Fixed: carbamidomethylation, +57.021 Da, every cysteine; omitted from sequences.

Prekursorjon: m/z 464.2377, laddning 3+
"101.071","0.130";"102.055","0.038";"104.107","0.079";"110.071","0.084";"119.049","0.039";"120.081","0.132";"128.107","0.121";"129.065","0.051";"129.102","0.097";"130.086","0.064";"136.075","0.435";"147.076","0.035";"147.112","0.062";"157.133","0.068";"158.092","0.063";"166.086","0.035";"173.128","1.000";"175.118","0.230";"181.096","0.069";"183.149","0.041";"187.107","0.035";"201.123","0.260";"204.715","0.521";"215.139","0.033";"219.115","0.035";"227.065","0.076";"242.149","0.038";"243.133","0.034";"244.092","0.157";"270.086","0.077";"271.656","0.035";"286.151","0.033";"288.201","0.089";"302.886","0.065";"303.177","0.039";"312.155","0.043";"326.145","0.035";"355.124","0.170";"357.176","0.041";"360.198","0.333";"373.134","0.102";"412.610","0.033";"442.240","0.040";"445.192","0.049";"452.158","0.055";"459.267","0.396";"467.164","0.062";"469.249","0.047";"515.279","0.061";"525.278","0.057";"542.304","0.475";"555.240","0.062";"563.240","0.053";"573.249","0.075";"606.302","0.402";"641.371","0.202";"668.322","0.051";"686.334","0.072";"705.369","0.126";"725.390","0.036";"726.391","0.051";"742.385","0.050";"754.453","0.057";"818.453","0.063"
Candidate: SLEDQLVM(+15.99)VGQR (prob. 99%)
Modified residues: oxidation on M8; Chemical formula: C57H99N17O21S; Calculated monoisotopic mass: 1389.6922 Da; Mass error: -0.7 ppm; Intensity explained: 62%; Backbone bonds with an ion: 9 of 11; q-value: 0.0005; Protein match: Myosin-binding protein C, cardiac-type (Mybpc3, O70468); Protein positions: 455-466; Organism: Mus musculus
Fragment ions:
imm Q	101.071
imm E	102.055
y1-NH3	158.092
a2	173.128
y1	175.118
b2	201.123
internal LE-CO	215.139
internal QL	242.149
internal LE	243.133
internal DQ	244.092
y2-NH3	286.151
y2	303.177
b3-H2O	312.155
internal EDQ-H2O	355.124
internal DQL	357.176
y3	360.198
internal EDQ	373.134
y4-NH3	442.240
b4	445.192
y4	459.267
y5-CH4SO	542.304
b5-H2O	555.240
b5	573.249
y5	606.302
y6-CH4SO	641.371
b6-H2O	668.322
b6	686.334
y6	705.369
y7-CH4SO	754.453
y7	818.453

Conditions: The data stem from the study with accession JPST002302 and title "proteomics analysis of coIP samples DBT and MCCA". Sample from Mus musculus. The sample: treatment: anti-MCCA antibody pull-down. Digest: trypsin. The mass spectrometer used was Q Exactive, with HCD as the fragmentation method.